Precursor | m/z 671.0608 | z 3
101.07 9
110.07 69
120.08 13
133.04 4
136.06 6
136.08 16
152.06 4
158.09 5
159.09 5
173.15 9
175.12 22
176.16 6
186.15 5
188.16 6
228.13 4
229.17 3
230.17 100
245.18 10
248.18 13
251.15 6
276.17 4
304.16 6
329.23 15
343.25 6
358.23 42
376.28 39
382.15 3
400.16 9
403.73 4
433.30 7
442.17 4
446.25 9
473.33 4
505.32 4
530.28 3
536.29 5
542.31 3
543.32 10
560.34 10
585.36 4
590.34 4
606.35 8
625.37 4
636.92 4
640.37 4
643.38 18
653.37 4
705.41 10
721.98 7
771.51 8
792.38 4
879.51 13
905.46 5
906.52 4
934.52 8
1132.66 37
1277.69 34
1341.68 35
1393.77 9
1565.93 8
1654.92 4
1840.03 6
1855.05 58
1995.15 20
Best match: (tmt)-TDTK(tmt)LDFNLEK(tmt)
Est. probability: 0.99
Mods: a TMT 6/10/11-plex tag on the N-terminus, a TMT 6/10/11-plex tag on K4 and a TMT 6/10/11-plex tag on K11 | Monoisotopic mass: 2010.1606 Da | Share of listed intensity explained: 29% | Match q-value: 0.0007 | Neutral mass: 2010.161 Da | Stretches of unproven order: T1-D2, T3-D6
Annotated peaks: 120.08 imm. F, 230.17 tag ion, 376.28 y1, 446.25 b2, 505.32 y2, 640.37 b7^2+, 879.51 y5, 1132.66 b6, 1393.77 b8, 1565.93 y9

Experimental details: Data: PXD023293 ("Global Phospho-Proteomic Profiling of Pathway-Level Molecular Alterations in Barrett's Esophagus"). The sample originates from Homo sapiens. Sample conditions: material: esophageal biopsy; multiplexed: Barrett's esophagus, paired adjacent normal and non-Barrett's control biopsies. Digestion protease: trypsin. The instrument was Q Exactive HF-X. Peaks come from MaxQuant's processed lists, in which most multiply charged fragments are given as 1+.